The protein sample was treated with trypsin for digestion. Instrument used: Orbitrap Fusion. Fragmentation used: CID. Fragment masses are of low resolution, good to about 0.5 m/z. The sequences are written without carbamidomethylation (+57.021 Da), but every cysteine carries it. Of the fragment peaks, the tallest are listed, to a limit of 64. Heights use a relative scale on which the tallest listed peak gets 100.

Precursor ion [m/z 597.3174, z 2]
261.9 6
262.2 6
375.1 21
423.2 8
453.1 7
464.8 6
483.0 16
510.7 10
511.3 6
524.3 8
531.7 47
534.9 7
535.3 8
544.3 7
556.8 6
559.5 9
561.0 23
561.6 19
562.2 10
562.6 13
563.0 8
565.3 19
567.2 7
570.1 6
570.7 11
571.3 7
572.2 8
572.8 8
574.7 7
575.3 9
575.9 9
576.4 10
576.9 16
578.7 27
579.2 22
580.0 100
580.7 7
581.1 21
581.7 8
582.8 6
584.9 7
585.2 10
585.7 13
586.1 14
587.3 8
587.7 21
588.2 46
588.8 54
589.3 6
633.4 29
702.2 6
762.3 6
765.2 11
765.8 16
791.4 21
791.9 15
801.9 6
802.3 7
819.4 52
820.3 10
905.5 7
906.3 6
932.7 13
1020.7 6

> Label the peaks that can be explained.
423.2 is y3+ +YLK, 633.4 is y5+ +PI, 762.3 is y6+ +E, 819.4 is y7+ +G, 932.7 is y8+ +L, 262.2 is b2+ +M(+15.99)N, 375.1 is b3+ +L, 544.3 is b5-NH3+, 588.2 is precursor-H2O++, 820.3 is y7+ iso1

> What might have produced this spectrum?
M(+15.99)NLGEPIYLK
Conf.: 0.98

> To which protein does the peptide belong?
Peroxisomal ATPase PEX1 (PEX1, Q9FNP1), residues 532 to 541; number of other genes with the same peptide: 3.

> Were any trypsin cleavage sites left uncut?
Missed cleavages: none.

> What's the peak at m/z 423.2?
m/z 423.2 is labelled y3+, which refers to the last 3 residues (YLK), charge 1+.

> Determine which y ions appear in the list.
y3, y5, y6, y7 and y8.